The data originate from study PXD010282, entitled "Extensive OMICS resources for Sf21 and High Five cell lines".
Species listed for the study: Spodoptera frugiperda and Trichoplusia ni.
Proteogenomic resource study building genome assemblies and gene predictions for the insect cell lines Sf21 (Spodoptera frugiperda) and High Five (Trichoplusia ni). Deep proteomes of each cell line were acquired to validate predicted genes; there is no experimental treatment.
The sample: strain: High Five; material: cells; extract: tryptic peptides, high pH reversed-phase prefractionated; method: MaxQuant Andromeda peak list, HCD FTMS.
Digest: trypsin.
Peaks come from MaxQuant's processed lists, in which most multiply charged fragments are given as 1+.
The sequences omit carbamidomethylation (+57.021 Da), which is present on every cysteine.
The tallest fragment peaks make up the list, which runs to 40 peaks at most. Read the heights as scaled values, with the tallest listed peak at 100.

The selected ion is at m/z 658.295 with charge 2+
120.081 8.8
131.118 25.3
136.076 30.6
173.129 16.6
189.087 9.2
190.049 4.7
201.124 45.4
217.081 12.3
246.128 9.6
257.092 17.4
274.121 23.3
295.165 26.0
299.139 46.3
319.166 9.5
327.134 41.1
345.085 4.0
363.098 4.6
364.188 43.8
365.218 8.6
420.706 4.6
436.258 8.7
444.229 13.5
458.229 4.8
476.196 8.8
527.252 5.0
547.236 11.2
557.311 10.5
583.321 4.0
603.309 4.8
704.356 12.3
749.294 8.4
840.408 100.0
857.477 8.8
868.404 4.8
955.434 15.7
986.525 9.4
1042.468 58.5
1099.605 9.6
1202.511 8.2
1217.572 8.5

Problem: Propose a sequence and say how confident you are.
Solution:
* LCSDPCFAAFK, secure, 99%

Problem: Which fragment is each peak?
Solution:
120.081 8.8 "imm(F)"
131.118 25.3 "?"
136.076 30.6 "?"
173.129 16.6 "?"
189.087 9.2 "?"
190.049 4.7 "?"
201.124 45.4 "?"
217.081 12.3 "?"
246.128 9.6 "a2"
257.092 17.4 "?"
274.121 23.3 "b2"
295.165 26.0 "?"
299.139 46.3 "?"
319.166 9.5 "?"
327.134 41.1 "?"
345.085 4.0 "internal CSD-H2O"
363.098 4.6 "internal CSD"
364.188 43.8 "?"
365.218 8.6 "y3"
420.706 4.6 "y7++"
436.258 8.7 "y4"
444.229 13.5 "?"
458.229 4.8 "?"
476.196 8.8 "internal PCFA"
527.252 5.0 "?"
547.236 11.2 "internal PCFAA"
557.311 10.5 "?"
583.321 4.0 "y5"
603.309 4.8 "?"
704.356 12.3 "?"
749.294 8.4 "?"
840.408 100.0 "y7"
857.477 8.8 "?"
868.404 4.8 "?"
955.434 15.7 "y8"
986.525 9.4 "?"
1042.468 58.5 "y9"
1099.605 9.6 "?"
1202.511 8.2 "y10"
1217.572 8.5 "?"

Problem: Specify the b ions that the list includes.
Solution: b2.

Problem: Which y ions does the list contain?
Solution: y3, y4, y5, y7, y8, y9 and y10.

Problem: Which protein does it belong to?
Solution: Uncharacterized protein LOC118277789 isoform X1 (LOC118277789, A0A9R0DZV5, Spodoptera frugiperda), residues 830 to 840 (not unique: other genes encoding it, 2).

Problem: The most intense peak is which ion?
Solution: Identity of m/z 840.408: y7 - the last 7 residues (PCFAAFK), charge 1+.